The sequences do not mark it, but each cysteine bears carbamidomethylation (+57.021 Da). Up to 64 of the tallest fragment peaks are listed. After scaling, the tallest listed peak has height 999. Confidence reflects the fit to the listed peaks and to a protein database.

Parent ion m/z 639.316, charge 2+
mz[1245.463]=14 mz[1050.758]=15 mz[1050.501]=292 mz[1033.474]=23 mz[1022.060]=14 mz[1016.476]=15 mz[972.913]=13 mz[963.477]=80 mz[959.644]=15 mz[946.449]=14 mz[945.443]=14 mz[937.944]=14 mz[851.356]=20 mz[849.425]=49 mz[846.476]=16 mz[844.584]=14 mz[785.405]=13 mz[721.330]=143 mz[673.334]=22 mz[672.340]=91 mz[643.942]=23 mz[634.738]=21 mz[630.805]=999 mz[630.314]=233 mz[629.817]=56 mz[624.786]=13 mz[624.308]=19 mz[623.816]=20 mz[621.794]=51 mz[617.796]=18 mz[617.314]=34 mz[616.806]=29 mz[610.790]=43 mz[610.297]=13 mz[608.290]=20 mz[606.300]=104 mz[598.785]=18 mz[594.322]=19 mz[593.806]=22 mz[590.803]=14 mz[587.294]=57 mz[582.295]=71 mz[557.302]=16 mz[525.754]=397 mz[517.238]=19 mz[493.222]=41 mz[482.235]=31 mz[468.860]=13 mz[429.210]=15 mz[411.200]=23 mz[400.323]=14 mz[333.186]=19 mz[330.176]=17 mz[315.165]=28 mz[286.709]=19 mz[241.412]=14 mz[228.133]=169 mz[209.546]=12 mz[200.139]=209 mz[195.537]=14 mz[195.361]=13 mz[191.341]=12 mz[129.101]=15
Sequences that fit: {"NISNKDLCASR": "99%"}
Modifications: only the fixed ones; Bond coverage: 9 of 10; Residues whose order the peaks leave open: S10-R11
Fragment matches: 200.139 -> a2, 228.133 -> b2, 315.165 -> b3, 330.176 -> SNK internal, 333.186 -> y3, 411.200 -> b4-H2O, 429.210 -> b4, 482.235 -> y8++, 493.222 -> y4, 517.238 -> y9-NH3++, 525.754 -> y9++, 557.302 -> b5, 582.295 -> y10++, 606.300 -> y5, 630.314 -> parent-H2O++, 630.805 -> parent-NH3++, 672.340 -> b6, 721.330 -> y6, 785.405 -> b7, 849.425 -> y7, 945.443 -> b8, 946.449 -> y8-NH3, 963.477 -> y8, 1016.476 -> b9, 1033.474 -> y9-NH3, 1050.501 -> y9

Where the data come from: Sample details: run type: standard. Note that fragmentation was by HCD. Source: synthetic peptides.